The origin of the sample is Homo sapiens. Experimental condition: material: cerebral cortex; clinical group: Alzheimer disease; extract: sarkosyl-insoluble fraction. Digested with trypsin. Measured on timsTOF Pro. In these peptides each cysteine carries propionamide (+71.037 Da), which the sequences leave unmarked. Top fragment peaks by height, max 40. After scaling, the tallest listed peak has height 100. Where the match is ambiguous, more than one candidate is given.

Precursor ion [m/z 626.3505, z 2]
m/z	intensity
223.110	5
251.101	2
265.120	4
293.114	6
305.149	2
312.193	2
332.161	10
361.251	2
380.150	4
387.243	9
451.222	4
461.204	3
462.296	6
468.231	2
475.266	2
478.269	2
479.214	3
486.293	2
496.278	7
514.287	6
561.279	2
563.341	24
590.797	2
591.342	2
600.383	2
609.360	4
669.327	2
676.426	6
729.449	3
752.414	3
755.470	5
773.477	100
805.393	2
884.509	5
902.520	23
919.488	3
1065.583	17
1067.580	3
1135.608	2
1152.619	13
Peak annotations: y(4) 462.296; y(5) +T 563.341; y(6) +I 676.426; y(7) +P 773.477; y(7)(2+) 387.243; y(8) +E 902.520; y(9) +Y 1065.583; y(10) +S 1152.619; b(4) 479.214; y(7)-18 755.470; y(8)-18 884.509; b(3)-18 332.161; b(4)-18 461.204; a(4) 451.222; internal SY-28 223.110; internal SY 251.101; internal YE-28 265.120; internal YE 293.114; internal PIT 312.193; internal PITTT 514.287
Putative peptide: VSYEPITTTLK
Probability: 0.99
Formula: C57H94N12O19
Bond coverage: 7 of 10
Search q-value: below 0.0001
Neutral mass: 1250.686 Da